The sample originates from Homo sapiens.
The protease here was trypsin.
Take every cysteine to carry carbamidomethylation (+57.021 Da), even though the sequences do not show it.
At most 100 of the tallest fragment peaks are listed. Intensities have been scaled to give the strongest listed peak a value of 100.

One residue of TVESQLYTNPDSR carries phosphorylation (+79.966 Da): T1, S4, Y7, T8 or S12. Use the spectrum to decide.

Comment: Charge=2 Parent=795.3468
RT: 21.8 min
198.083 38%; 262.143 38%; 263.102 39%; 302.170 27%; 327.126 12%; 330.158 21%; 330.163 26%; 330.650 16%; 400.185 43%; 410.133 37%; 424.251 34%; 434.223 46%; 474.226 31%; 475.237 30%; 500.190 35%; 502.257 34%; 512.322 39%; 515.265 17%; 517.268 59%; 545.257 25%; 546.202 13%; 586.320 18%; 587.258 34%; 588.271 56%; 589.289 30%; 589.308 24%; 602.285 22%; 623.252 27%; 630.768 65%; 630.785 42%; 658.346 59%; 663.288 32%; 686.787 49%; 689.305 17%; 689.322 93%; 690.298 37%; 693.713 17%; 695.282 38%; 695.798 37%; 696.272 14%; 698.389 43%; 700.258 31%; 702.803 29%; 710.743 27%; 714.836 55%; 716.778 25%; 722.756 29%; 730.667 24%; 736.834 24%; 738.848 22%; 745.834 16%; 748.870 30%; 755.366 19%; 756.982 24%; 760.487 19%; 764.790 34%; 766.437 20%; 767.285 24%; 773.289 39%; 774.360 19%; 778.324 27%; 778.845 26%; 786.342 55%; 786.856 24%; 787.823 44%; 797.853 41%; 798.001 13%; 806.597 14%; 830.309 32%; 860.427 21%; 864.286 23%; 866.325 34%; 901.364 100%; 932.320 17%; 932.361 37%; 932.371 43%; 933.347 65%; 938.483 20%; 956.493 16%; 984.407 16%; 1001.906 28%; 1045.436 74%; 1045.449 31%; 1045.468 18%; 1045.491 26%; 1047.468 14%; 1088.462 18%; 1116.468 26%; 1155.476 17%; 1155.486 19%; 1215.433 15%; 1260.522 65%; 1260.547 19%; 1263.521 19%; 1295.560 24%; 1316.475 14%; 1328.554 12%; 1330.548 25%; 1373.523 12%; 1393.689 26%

Judged by y6 at 689.322 and b7 at 901.364, the fit is to Y7 and not to T8. A modification at Y7 accounts for b6 at 658.346, y7 at 932.361 and y8 at 1045.436, whereas one at S4 does not. The signal assigned to y5 at 588.271, y6 at 689.322 and b7 at 901.364 is compatible with Y7 and not with S12. Y7 is the site: TVESQLY[Phospho]TNPDSR.

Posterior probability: 99%
Assigned peaks:
474.23: y4
588.27: y5
689.32: y6
932.36: y7
1045.44: y8
587.26: y9++
1260.52: y10
630.77: y10++
695.28: y11++
330.16: b3
545.26: b5
658.35: b6
901.36: b7
1116.47: b9
1328.55: b11
1155.49: y9-H2O
686.79: y11-NH3++
984.41: b8-H2O
302.17: a3
1088.46: a9
786.34: prec-H2O++